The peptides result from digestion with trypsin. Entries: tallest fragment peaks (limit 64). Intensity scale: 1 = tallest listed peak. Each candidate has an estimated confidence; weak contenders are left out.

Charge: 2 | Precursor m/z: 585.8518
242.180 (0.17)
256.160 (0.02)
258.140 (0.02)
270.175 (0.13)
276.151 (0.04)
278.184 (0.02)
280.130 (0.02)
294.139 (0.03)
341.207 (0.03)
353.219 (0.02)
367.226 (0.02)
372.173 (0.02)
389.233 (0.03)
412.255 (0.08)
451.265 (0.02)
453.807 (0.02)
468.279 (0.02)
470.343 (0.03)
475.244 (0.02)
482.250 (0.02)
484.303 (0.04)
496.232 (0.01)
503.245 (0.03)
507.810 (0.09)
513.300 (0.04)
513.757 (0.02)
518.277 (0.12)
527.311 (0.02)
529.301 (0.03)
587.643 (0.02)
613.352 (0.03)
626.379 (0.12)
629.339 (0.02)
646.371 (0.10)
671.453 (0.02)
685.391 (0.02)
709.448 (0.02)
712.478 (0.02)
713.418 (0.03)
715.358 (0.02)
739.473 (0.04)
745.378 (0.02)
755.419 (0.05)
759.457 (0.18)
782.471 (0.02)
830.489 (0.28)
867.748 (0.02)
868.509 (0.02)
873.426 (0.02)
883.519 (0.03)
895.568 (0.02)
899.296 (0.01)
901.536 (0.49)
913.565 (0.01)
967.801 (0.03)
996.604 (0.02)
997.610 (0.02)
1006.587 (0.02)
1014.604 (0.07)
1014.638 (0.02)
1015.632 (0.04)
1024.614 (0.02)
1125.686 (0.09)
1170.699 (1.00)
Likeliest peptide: (+57.02)-VLAALKELEK (leaning)
Precursor neutral mass: 1169.689 Da
Fragment matches: 276.15 is y2; 389.23 is y3; 518.28 is y4; 646.37 is y5; 759.46 is y6; 830.49 is y7; 901.54 is y8; 451.27 is y8^2+; 1014.60 is y9; 507.81 is y9^2+; 270.18 is b2; 412.26 is b4; 782.47 is b7; 895.57 is b8; 1024.61 is b9; 258.14 is y2-H2O; 629.34 is y5-NH3; 883.52 is y8-H2O; 996.60 is y9-H2O; 997.61 is y9-NH3; 1006.59 is b9-H2O; 242.18 is a2; 1170.70 is precursor; 372.17 is internal-ELE